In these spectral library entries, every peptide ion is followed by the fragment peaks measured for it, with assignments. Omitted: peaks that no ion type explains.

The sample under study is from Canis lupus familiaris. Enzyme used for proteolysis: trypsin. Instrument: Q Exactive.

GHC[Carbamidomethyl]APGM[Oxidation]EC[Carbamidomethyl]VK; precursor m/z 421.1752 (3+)
moz:129.103, h:62, ion:y1-H2O
moz:130.086, h:16, ion:y1-NH3
moz:133.043, h:15, ion:immonium C(cam)
moz:147.113, h:25, ion:y1
moz:178.062, h:19, ion:b3^2+
moz:195.088, h:82, ion:b2
moz:355.119, h:34, ion:b3
moz:406.215, h:27, ion:y3
moz:426.158, h:100, ion:b4
moz:517.249, h:32, ion:y4-H2O
moz:535.258, h:32, ion:y4
moz:580.235, h:29, ion:b6
moz:675.314, h:26, ion:y6-CH4SO
Confidence in the match: strong

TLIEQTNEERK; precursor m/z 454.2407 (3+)
moz:187.144, h:100, ion:a2
moz:197.128, h:2, ion:b2-H2O
moz:199.180, h:6, ion:int(LI-CO)
moz:215.139, h:35, ion:b2
moz:227.175, h:2, ion:int(LI)
moz:240.098, h:5, ion:int(EQ-H2O)
moz:243.134, h:12, ion:int(IE)
moz:258.108, h:3, ion:int(EQ)
moz:303.214, h:9, ion:y2
moz:371.191, h:1, ion:int(IEQ)
moz:388.700, h:2, ion:y6^2+
moz:432.256, h:8, ion:y3
moz:443.723, h:8, ion:y7-H2O^2+
moz:444.217, h:10, ion:y7-NH3^2+
moz:508.244, h:20, ion:y8-H2O^2+
moz:517.249, h:15, ion:y8^2+
moz:561.297, h:7, ion:y4
moz:565.283, h:5, ion:y9-NH3^2+
moz:573.791, h:31, ion:y9^2+
moz:630.333, h:1, ion:y10^2+
moz:658.319, h:1, ion:y5-NH3
moz:675.343, h:10, ion:y5
moz:759.362, h:2, ion:y6-NH3
moz:776.389, h:18, ion:y6
moz:886.439, h:1, ion:y7-H2O
moz:887.425, h:9, ion:y7-NH3
moz:904.449, h:17, ion:y7
moz:1016.471, h:2, ion:y8-NH3
moz:1033.493, h:9, ion:y8
Confidence in the match: very strong

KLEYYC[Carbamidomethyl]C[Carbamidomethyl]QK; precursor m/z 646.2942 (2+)
moz:129.102, h:100, ion:y1-H2O
moz:130.086, h:4, ion:y1-NH3
moz:133.043, h:4, ion:immonium C(cam)
moz:136.075, h:7, ion:immonium Y
moz:147.112, h:4, ion:y1
moz:224.176, h:4, ion:b2-H2O
moz:225.159, h:2, ion:b2-NH3
moz:242.184, h:4, ion:b2
moz:243.135, h:2, ion:int(LE)
moz:258.145, h:3, ion:y2-NH3
moz:275.171, h:3, ion:y2
moz:353.220, h:3, ion:b3-H2O
moz:354.204, h:3, ion:b3-NH3
moz:371.231, h:3, ion:b3
moz:435.203, h:11, ion:y3
moz:534.299, h:2, ion:b4
moz:578.207, h:2, ion:y4-NH3
moz:595.234, h:16, ion:y4
moz:637.787, h:4, ion:prec-NH3^2+
moz:758.291, h:16, ion:y5
moz:857.391, h:3, ion:b6
moz:921.358, h:25, ion:y6
moz:1017.417, h:3, ion:b7
moz:1032.387, h:4, ion:y7-H2O
moz:1050.399, h:37, ion:y7
moz:1163.484, h:28, ion:y8
Confidence in the match: very strong

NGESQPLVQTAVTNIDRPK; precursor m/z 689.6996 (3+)
moz:144.076, h:7, ion:a2
moz:172.071, h:31, ion:b2
moz:183.149, h:7, ion:int(PL-CO)
moz:211.144, h:22, ion:int(PL)
moz:216.098, h:7, ion:int(SQ)
moz:284.088, h:10, ion:b3-NH3
moz:301.114, h:46, ion:b3
moz:310.212, h:8, ion:int(PLV)
moz:370.137, h:7, ion:b4-H2O
moz:400.268, h:20, ion:y3
moz:438.271, h:9, ion:int(QPLV)
moz:610.365, h:7, ion:y5-H2O
moz:612.833, h:7, ion:y11-H2O^2+
moz:671.380, h:13, ion:y12^2+
moz:742.426, h:9, ion:y6
moz:776.447, h:100, ion:y14^2+
moz:831.963, h:8, ion:y15-NH3^2+
moz:843.475, h:28, ion:y7
moz:874.996, h:7, ion:y16-H2O^2+
moz:883.992, h:25, ion:y16^2+
moz:942.539, h:22, ion:y8
moz:1013.574, h:23, ion:y9
moz:1114.619, h:21, ion:y10
moz:1242.682, h:21, ion:y11
Confidence in the match: very strong

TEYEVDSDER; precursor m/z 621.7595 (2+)
moz:136.076, h:45, ion:immonium Y
moz:175.119, h:16, ion:y1
moz:203.102, h:92, ion:a2
moz:213.086, h:3, ion:b2-H2O
moz:231.097, h:96, ion:b2
moz:265.119, h:28, ion:int(EY-CO)
moz:275.103, h:6, ion:int(EY-H2O)
moz:287.135, h:2, ion:y2-NH3
moz:293.113, h:34, ion:int(EY)
moz:304.161, h:67, ion:y2
moz:376.149, h:3, ion:b3-H2O
moz:392.181, h:3, ion:int(YEV)
moz:394.161, h:14, ion:b3
moz:419.188, h:2, ion:y3
moz:505.193, h:2, ion:b4-H2O
moz:506.220, h:35, ion:y4
moz:523.204, h:7, ion:b4
moz:603.236, h:2, ion:y5-H2O
moz:604.224, h:2, ion:y5-NH3
moz:720.316, h:71, ion:y6
moz:831.348, h:9, ion:y7-H2O
moz:849.357, h:53, ion:y7
moz:994.407, h:2, ion:y8-H2O
moz:1012.420, h:100, ion:y8
Confidence in the match: very strong